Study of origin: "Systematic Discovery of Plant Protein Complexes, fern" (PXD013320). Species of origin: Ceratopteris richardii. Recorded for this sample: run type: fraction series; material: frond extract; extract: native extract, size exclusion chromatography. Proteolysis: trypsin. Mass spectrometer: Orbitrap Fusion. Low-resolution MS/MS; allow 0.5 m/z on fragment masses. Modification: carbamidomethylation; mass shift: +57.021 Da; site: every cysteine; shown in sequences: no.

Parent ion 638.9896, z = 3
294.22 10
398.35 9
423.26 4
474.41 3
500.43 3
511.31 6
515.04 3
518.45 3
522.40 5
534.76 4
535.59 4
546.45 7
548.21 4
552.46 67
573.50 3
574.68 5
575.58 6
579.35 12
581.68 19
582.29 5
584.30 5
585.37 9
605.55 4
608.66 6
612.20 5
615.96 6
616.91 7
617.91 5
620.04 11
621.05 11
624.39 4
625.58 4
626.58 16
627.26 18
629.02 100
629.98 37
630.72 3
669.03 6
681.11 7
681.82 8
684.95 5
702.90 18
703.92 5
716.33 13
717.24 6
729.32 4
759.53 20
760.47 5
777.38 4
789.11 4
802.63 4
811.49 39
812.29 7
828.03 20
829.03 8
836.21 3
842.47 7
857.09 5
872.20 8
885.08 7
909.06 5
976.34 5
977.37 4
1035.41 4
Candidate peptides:
1) FLHICANETIHGVEFK (prob. 99%)
Elemental formula: C87H131N23O24S | Mass error: +0.6 ppm | Bonds covered: 8 of 15 | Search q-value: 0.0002 | Observed mass: 1913.947 Da | Order taken from the database: F1-L2, C5-I10, F15-K16
Peak labels: 294.22 (y2+), 398.35 (b3+), 423.26 (y3+), 511.31 (b4+), 522.40 (y4+), 552.46 (y14+++), 579.35 (y5+), 669.03 (b11++), 702.90 (y12++), 716.33 (y6+), 717.24 (y6+ 13C), 759.53 (y13++), 811.49 (b14++), 828.03 (y14++)